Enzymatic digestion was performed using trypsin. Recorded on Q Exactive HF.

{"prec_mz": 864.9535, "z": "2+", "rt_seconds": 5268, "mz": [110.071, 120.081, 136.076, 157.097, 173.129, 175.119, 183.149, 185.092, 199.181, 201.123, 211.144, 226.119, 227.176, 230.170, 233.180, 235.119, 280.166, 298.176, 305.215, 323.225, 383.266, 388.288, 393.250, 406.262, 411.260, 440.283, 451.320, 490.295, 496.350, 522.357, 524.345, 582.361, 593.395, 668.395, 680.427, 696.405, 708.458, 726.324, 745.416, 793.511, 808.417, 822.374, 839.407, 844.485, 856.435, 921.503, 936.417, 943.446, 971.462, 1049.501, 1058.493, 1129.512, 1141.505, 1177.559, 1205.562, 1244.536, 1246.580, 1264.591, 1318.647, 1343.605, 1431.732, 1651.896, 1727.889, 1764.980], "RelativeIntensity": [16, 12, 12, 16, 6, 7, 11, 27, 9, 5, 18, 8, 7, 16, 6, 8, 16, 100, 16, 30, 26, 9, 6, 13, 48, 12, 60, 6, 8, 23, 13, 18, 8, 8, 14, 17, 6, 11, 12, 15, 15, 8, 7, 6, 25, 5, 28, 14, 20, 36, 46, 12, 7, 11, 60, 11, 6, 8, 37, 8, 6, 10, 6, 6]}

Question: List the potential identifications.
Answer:
* SPLIIFSDC(+57.02)NMK(+304.21) (0.99)

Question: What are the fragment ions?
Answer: 120.081 is immonium F, 157.097 is a2, 183.149 is internal PL-CO, 185.092 is b2, 199.181 is internal LI-CO, 211.144 is internal PL, 227.176 is internal LI, 280.166 is b3-H2O, 298.176 is b3, 305.215 is whole tag, 383.266 is a4, 393.250 is b4-H2O, 411.260 is b4, 451.320 is y1, 496.350 is a5, 524.345 is b5, 582.361 is y2, 696.405 is y3, 839.407 is y4-NH3, 856.435 is y4, 971.462 is y5, 1058.493 is y6, 1205.562 is y7, 1318.647 is y8, 1431.732 is y9